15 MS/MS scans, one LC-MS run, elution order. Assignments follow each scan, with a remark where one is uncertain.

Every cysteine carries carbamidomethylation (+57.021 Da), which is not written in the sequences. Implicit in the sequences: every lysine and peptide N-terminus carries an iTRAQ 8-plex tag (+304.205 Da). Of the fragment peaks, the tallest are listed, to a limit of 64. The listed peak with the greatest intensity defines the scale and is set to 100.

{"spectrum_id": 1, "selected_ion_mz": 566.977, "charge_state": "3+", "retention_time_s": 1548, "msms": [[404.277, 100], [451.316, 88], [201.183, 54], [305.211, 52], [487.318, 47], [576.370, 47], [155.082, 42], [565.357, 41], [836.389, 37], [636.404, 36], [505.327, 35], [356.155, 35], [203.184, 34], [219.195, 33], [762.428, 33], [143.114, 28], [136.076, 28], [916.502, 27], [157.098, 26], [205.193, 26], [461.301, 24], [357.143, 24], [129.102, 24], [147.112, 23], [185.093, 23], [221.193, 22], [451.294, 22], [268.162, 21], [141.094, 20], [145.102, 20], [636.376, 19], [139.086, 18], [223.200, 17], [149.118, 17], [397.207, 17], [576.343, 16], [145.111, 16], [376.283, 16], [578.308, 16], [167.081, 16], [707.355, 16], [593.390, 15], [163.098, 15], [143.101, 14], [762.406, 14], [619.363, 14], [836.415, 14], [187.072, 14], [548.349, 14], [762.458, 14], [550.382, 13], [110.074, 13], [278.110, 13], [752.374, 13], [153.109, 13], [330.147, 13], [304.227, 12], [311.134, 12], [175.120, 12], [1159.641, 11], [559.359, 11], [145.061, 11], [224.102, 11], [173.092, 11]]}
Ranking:
* GSEEELADIK | 90%
Modified residues: only the fixed ones; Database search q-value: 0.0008; Precursor neutral mass: 1697.909 Da
Assigned peaks: 451.316: y1, 305.211: cleaved tag, 836.389: b5, 578.308: b3, 707.355: b4

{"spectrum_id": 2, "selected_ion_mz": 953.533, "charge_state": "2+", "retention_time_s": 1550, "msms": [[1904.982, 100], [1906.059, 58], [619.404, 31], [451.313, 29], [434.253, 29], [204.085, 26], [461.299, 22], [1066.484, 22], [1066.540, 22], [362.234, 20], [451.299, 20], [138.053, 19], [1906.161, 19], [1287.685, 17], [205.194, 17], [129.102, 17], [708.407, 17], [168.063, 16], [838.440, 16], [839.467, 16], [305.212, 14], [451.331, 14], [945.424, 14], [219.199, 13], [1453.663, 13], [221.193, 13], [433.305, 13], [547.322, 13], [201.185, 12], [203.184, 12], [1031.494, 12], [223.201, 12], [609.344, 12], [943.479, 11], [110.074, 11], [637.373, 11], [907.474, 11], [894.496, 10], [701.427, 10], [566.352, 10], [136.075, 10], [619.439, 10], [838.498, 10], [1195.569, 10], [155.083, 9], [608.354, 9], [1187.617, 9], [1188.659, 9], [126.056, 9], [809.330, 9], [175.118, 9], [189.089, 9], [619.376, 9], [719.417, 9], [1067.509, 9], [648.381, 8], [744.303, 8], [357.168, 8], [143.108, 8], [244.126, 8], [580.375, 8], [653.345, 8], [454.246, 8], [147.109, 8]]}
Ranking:
* ELTAPDENIPAK | 90%
Modified residues: only the fixed ones; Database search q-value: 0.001; Precursor neutral mass: 1905.051 Da
Assigned peaks: 1906.059: precursor, 619.404: y3, 451.313: y1, 434.253: b1, 305.212: cleaved tag, 433.305: y1-H2O, 719.417: b4, 648.381: b3

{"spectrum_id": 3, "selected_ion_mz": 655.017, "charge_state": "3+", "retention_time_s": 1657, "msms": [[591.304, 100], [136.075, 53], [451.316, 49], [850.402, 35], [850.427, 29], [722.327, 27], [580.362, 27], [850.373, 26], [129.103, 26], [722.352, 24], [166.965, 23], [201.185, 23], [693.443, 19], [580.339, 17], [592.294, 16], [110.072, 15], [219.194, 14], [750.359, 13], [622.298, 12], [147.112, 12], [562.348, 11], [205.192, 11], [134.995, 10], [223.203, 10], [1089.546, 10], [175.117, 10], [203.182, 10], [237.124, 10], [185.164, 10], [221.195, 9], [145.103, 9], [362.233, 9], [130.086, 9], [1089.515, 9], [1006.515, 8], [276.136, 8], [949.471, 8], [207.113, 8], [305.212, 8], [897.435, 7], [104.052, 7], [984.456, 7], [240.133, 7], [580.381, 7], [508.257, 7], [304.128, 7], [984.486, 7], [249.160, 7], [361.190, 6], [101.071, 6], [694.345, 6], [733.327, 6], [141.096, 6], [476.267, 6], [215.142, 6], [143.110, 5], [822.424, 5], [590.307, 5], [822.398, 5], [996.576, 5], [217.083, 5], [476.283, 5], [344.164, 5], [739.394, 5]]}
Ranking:
* GNDMQVGTYIEK | 99%
Modified residues: only the fixed ones; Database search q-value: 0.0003; Precursor neutral mass: 1962.029 Da
Assigned peaks: 591.304: b3, 136.075: Y immonium, 451.316: y1, 850.402: b5, 580.362: y2, 722.352: b4, 693.443: y3, 562.348: y2-H2O, 362.233: b1, 1089.515: b8-H2O, 949.471: b6, 305.212: cleaved tag, 104.052: M immonium, 101.071: Q immonium, 694.345: a4, 996.576: y6-H2O, 476.283: b2

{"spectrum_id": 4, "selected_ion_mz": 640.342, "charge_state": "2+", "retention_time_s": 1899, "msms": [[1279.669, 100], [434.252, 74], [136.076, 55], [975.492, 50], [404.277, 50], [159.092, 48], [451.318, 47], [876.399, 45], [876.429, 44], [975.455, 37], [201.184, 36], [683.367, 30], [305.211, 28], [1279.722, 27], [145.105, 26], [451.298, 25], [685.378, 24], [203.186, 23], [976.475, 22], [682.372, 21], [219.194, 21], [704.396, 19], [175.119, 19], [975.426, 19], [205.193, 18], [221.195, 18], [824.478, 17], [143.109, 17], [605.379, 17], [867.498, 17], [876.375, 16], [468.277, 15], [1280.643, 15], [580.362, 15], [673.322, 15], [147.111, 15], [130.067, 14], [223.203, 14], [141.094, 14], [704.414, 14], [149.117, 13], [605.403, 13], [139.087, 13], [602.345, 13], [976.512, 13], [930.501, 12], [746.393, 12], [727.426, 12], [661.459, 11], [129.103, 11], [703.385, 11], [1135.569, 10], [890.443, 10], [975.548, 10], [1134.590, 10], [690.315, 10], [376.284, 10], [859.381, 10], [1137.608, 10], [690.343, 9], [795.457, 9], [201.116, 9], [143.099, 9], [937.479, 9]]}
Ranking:
* VWNWQSR | 90%
Modified residues: only the fixed ones; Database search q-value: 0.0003; Precursor neutral mass: 1278.669 Da
Assigned peaks: 1279.669: precursor, 404.277: b1, 159.092: W immonium, 876.399: y6, 305.211: cleaved tag, 704.396: b3, 175.119: y1, 376.284: a1, 859.381: y6-NH3, 690.343: y5

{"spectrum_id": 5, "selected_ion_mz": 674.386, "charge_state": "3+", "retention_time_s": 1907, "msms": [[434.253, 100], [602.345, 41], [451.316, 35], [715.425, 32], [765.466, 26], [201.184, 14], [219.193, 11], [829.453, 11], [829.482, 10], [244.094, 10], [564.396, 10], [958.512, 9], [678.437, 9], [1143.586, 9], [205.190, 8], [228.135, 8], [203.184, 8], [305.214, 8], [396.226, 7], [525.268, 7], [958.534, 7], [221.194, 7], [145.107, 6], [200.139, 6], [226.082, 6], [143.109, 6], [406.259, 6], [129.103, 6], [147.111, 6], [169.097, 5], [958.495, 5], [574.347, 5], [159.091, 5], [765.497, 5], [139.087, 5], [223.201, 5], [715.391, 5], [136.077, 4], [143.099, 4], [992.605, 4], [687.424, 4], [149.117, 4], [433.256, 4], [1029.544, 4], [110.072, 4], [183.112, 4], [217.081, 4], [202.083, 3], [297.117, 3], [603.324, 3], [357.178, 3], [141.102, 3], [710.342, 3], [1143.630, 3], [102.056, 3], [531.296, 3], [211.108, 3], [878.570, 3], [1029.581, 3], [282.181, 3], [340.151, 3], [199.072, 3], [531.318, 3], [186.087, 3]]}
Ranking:
* EPALNEANLSNLK | 99%
Modified residues: only the fixed ones; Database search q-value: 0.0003; Precursor neutral mass: 2020.136 Da
Assigned peaks: 434.253: b1, 602.345: b3, 451.316: y1, 715.425: b4, 765.466: y4, 829.482: b5, 564.396: y2, 958.512: b6, 678.437: y3, 1143.586: b8, 228.135: internal LN, 305.214: cleaved tag, 525.268: internal PALNE, 200.139: internal LN-CO, 406.259: a1, 169.097: internal PA, 574.347: a3, 992.605: y6, 1029.544: b7, 202.083: internal SN, 357.178: internal LNE, 141.102: internal PA-CO, 102.056: E immonium, 878.570: y5, 282.181: internal PAL, 531.318: b2, 186.087: internal AN

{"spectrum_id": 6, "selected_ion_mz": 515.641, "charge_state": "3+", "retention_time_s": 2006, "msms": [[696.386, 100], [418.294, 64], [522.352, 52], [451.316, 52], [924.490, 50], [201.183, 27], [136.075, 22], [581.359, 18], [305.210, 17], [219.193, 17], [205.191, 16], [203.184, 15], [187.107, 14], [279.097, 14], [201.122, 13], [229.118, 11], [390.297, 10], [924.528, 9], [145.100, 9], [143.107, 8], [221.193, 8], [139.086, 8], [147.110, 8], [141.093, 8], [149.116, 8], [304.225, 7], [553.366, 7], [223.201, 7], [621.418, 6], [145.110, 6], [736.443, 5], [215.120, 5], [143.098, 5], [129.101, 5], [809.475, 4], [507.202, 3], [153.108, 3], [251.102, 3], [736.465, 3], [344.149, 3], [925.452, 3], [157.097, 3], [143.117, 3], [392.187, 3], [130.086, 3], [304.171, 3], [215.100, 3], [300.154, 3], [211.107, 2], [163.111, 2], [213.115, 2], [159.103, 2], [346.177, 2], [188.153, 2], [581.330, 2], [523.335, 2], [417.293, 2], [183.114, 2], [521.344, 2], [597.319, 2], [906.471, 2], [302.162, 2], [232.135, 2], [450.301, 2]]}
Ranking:
* LYDIDVAK | 99%
Modified residues: only the fixed ones; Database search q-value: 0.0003; Precursor neutral mass: 1543.901 Da
Assigned peaks: 696.386: b3, 418.294: b1, 522.352: y2, 451.316: y1, 924.490: b5, 136.075: Y immonium, 581.359: b2, 305.210: cleaved tag, 187.107: internal DV-CO, 279.097: internal YD, 201.122: internal DI-CO, 229.118: internal DI, 390.297: a1, 553.366: a2, 621.418: y3, 736.443: y4, 809.475: b4, 507.202: internal YDID, 251.102: internal YD-CO, 215.100: internal DV, 906.471: b5-H2O

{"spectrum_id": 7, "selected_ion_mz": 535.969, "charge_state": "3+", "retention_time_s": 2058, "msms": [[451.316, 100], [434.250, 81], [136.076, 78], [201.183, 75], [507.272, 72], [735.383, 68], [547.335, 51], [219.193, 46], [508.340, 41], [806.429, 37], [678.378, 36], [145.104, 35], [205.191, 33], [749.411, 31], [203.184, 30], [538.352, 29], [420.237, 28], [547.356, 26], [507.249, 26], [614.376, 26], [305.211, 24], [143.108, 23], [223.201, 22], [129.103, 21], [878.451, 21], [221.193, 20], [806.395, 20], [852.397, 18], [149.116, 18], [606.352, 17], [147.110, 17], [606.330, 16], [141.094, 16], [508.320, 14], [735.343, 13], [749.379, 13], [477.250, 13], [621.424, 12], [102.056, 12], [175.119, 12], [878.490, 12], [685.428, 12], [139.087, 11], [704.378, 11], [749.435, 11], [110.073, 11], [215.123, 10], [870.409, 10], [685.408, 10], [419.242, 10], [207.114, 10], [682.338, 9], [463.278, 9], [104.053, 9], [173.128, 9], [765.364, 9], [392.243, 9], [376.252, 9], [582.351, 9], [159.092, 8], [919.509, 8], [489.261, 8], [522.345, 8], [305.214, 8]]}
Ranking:
* ELMQWYK | 99%
Modified residues: only the fixed ones; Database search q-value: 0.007; Precursor neutral mass: 1604.885 Da
Assigned peaks: 451.316: y1, 434.250: b1, 136.076: Y immonium, 547.335: b2, 806.429: b4, 678.378: b3, 614.376: y2, 305.211: cleaved tag, 102.056: E immonium, 104.053: M immonium, 159.092: W immonium

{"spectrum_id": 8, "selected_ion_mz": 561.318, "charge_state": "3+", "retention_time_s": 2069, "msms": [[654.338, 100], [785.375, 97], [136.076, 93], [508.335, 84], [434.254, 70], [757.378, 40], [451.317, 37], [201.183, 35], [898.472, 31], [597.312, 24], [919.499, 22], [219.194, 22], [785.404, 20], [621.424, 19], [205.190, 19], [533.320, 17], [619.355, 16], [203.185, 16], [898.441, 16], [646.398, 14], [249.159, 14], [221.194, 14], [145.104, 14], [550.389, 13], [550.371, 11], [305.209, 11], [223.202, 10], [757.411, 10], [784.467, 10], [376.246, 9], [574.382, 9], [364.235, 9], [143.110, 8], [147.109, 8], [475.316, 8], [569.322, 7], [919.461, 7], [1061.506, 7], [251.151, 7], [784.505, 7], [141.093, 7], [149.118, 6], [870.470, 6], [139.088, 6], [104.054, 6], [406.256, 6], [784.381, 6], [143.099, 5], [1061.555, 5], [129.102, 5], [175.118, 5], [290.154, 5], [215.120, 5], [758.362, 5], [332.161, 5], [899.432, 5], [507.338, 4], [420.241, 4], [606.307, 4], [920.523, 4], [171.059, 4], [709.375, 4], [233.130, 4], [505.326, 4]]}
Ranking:
* EYGMIYLGK | 99%
Modified residues: only the fixed ones; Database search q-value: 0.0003; Precursor neutral mass: 1680.932 Da
Assigned peaks: 654.338: b3, 785.375: b4, 136.076: Y immonium, 508.335: y2, 434.254: b1, 757.378: a4, 451.317: y1, 898.472: b5, 597.312: b2, 621.424: y3, 305.209: cleaved tag, 569.322: a2, 870.470: a5, 104.054: M immonium, 406.256: a1

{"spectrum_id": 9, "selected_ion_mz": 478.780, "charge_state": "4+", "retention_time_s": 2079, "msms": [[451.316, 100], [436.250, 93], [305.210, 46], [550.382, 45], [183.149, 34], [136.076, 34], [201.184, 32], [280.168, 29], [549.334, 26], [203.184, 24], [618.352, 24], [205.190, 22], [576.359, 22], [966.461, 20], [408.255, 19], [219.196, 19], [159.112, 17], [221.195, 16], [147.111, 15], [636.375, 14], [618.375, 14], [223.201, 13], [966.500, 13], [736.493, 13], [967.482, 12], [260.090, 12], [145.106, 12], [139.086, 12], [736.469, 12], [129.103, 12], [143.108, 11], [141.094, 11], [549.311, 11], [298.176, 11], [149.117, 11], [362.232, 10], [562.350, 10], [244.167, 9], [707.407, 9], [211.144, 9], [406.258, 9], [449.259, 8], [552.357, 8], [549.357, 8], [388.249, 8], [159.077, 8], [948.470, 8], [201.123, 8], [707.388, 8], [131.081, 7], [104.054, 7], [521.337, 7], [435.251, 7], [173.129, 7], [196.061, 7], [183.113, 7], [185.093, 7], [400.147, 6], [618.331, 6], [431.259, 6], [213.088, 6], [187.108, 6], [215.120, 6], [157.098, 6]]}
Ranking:
* MLSASGDPISVVK | 99%
Modified residues: only the fixed ones; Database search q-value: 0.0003; Precursor neutral mass: 1911.091 Da
Assigned peaks: 451.316: y1, 436.250: b1, 305.210: cleaved tag, 550.382: y2, 280.168: internal PIS-H2O, 549.334: b2, 618.352: b3-H2O, 408.255: a1, 636.375: b3, 966.500: b7, 736.493: y4, 260.090: internal SGD, 298.176: internal PIS, 707.407: b4, 948.470: b7-H2O, 104.054: M immonium, 521.337: a2

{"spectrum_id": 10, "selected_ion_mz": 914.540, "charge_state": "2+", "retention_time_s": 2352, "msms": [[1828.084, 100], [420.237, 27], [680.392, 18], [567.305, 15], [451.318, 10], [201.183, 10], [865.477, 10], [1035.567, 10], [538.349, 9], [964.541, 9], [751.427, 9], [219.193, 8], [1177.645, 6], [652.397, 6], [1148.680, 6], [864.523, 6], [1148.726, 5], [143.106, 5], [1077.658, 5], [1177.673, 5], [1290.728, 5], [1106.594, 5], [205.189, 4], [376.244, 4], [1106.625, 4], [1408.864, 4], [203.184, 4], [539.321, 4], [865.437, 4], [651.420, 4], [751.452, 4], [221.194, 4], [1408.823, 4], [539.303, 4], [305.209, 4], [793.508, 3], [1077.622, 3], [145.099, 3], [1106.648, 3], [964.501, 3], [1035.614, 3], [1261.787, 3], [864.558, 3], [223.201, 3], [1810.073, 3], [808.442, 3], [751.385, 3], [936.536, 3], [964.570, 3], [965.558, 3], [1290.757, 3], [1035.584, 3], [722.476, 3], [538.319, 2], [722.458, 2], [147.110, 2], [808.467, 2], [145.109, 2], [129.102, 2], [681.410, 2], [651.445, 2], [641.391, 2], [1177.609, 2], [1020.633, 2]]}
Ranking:
* DFLAGGVAAAISK | 99%
Modified residues: only the fixed ones; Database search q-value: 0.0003; Precursor neutral mass: 1827.065 Da
Assigned peaks: 1828.084: precursor, 420.237: b1, 680.392: b3, 567.305: b2, 451.318: y1, 865.477: b6, 538.349: y2, 964.541: b7, 751.427: b4, 1177.645: b10, 652.397: a3, 1148.680: y10, 1077.658: y9, 1290.728: b11, 1106.625: b9, 1408.864: y12, 539.321: a2, 793.508: y5, 1261.787: y11, 864.558: y6, 808.442: b5, 1035.584: b8, 722.476: y4, 651.445: y3, 1020.633: y8

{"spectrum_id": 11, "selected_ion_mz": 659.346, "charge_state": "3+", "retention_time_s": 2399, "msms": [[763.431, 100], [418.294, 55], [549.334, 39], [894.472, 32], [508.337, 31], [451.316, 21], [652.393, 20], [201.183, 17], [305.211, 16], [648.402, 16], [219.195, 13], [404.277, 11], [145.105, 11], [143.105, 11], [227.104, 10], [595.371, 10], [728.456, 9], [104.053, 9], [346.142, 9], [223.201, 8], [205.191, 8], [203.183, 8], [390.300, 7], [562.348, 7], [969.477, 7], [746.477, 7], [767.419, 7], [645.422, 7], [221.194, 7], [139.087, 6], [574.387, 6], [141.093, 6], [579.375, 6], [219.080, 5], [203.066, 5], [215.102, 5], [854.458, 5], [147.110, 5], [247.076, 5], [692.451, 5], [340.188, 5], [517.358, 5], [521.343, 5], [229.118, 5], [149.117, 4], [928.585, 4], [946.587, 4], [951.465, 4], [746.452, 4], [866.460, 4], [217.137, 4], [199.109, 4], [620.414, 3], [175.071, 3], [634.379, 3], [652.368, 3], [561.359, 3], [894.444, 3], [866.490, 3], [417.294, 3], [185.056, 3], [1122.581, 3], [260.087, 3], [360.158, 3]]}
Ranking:
* IMVDMLDSDGSGK | 99%
Modified residues: only the fixed ones; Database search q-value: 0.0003; Precursor neutral mass: 1975.016 Da
Assigned peaks: 763.431: b4, 418.294: b1, 549.334: b2, 894.472: b5, 508.337: y2, 451.316: y1, 652.393: y4, 305.211: cleaved tag, 648.402: b3, 595.371: y3, 104.053: M immonium, 346.142: internal MVD, 390.300: a1, 969.477: y7, 767.419: y5, 219.080: internal DM-CO, 203.066: internal DS, 215.102: internal VD, 854.458: y6, 247.076: internal DM, 521.343: a2, 229.118: internal LD, 951.465: y7-H2O, 620.414: a3, 175.071: internal DS-CO, 634.379: y4-H2O, 185.056: internal DS-H2O, 1122.581: b7, 260.087: internal SDG, 360.158: internal DML

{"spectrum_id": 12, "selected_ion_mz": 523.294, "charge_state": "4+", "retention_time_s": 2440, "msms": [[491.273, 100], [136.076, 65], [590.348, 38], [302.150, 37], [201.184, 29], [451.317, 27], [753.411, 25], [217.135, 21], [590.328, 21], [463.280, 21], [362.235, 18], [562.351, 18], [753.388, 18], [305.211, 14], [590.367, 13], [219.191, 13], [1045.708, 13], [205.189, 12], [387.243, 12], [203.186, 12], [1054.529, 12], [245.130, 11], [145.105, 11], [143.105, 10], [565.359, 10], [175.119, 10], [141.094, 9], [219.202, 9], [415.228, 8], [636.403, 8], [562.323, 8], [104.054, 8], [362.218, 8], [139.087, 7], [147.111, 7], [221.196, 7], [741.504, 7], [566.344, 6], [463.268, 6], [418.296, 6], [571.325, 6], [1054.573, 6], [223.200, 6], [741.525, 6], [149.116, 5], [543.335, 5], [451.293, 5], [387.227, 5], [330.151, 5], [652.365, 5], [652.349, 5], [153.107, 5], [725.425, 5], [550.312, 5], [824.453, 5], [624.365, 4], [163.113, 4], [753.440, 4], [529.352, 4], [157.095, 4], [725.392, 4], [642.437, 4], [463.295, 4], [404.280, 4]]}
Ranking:
* GEVYPFGIVGMANK | 99%
Modified residues: only the fixed ones; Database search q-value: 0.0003; Precursor neutral mass: 2089.147 Da
Assigned peaks: 491.273: b2, 136.076: Y immonium, 590.348: b3, 302.150: internal PFG, 451.317: y1, 753.411: b4, 217.135: internal PF-CO, 463.280: a2, 362.235: b1, 562.351: a3, 305.211: cleaved tag, 245.130: internal PF, 565.359: y2, 636.403: y3, 104.054: M immonium, 571.325: internal PFGIVG, 824.453: y5, 157.095: internal VG

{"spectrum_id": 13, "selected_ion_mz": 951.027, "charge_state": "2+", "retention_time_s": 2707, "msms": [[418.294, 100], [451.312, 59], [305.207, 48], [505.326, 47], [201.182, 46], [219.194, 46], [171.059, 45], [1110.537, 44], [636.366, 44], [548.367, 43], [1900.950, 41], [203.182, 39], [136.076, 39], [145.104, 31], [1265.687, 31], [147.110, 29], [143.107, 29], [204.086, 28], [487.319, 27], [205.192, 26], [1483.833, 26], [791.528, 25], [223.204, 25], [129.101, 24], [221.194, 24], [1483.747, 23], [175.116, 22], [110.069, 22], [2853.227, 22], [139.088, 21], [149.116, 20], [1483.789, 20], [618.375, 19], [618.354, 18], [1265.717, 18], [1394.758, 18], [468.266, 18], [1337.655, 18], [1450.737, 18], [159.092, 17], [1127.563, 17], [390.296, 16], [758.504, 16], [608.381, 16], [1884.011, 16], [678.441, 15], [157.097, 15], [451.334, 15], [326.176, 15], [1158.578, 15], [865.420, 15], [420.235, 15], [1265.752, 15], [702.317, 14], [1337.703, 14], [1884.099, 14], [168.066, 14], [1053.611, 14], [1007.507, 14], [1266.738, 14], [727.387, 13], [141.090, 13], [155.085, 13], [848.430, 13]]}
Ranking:
* ISMPDFDLNLK | 45%
* LSMPDFDLNLK | 45%
Precursor neutral mass: 1900.039 Da
Assigned peaks (top candidate): 418.294: b1, 451.312: y1, 505.326: b2, 1110.537: b7, 636.366: b3, 487.319: b2-H2O, 791.528: y4, 1483.789: y10, 618.354: b3-H2O, 1265.717: y8, 1337.655: b9, 1450.737: b10, 390.296: a1, 608.381: a3, 678.441: y3, 1053.611: y6, 848.430: b5

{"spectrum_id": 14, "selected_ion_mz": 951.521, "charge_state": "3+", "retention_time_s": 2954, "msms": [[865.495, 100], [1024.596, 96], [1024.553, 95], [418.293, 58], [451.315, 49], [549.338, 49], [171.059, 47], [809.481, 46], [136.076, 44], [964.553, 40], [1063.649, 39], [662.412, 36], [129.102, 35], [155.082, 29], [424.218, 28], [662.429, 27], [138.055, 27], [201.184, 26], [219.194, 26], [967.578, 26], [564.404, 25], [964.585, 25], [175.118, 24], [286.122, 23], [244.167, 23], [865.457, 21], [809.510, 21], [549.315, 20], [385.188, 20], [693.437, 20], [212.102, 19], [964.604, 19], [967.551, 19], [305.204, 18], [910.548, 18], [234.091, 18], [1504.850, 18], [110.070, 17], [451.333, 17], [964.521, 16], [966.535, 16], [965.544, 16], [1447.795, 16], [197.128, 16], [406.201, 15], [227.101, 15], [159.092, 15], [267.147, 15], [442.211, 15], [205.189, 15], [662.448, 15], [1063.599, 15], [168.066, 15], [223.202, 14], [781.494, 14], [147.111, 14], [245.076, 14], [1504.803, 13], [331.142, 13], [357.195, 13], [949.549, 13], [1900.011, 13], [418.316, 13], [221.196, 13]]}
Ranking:
* IMLFTGGPPTQGPGMVVGDELK | 99%
Modified residues: only the fixed ones; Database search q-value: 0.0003; Precursor neutral mass: 2851.541 Da
Assigned peaks: 865.495: y5, 1024.596: b7, 418.293: b1, 451.315: y1, 549.338: b2, 809.481: b4, 964.553: y6, 1063.649: y7, 424.218: internal PPTQ, 662.429: b3, 564.404: y2, 286.122: internal PGM, 385.188: internal PGMV, 693.437: y3, 212.102: internal GGP, 967.551: b6, 910.548: b5, 1447.795: b11, 781.494: a4, 1504.803: b12, 949.549: b6-H2O

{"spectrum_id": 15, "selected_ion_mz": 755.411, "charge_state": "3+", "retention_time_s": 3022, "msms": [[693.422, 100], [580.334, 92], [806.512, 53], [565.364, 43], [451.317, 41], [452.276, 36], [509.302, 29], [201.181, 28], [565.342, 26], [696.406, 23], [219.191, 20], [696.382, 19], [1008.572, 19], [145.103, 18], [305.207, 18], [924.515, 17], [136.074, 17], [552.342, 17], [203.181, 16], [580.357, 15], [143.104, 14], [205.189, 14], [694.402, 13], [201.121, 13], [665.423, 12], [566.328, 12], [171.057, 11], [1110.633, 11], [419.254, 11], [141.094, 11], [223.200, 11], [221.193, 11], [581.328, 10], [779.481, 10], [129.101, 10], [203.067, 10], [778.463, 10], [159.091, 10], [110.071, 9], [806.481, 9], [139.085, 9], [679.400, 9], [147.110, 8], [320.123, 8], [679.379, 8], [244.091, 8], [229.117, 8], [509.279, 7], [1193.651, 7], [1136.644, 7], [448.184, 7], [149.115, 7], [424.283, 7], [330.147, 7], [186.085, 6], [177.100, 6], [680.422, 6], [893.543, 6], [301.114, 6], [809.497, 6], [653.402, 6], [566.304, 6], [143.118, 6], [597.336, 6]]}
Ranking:
* FGALLSDQGFDLMNK | 99%
Modified residues: only the fixed ones; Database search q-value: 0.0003; Precursor neutral mass: 2263.211 Da
Assigned peaks: 693.422: b4, 580.334: b3, 806.512: b5, 565.364: y2, 451.317: y1, 452.276: b1, 509.302: b2, 696.406: y3, 1008.572: b7, 924.515: y5, 552.342: a3, 203.067: internal SD, 320.123: internal GFD, 679.379: y3-NH3, 229.117: internal DL, 1193.651: b9, 1136.644: b8, 448.184: internal DQGF, 424.283: a1, 893.543: b6, 301.114: internal DQG, 809.497: y4

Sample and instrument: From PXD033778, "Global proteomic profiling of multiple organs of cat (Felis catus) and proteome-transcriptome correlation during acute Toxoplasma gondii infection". Taxon: Felis catus. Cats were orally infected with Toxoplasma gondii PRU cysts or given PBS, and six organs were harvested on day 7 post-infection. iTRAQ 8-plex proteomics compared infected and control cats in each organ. Experimental condition: time: 7 days post-infection. The peptides come from proteins digested with trypsin. Instrument: TripleTOF 5600.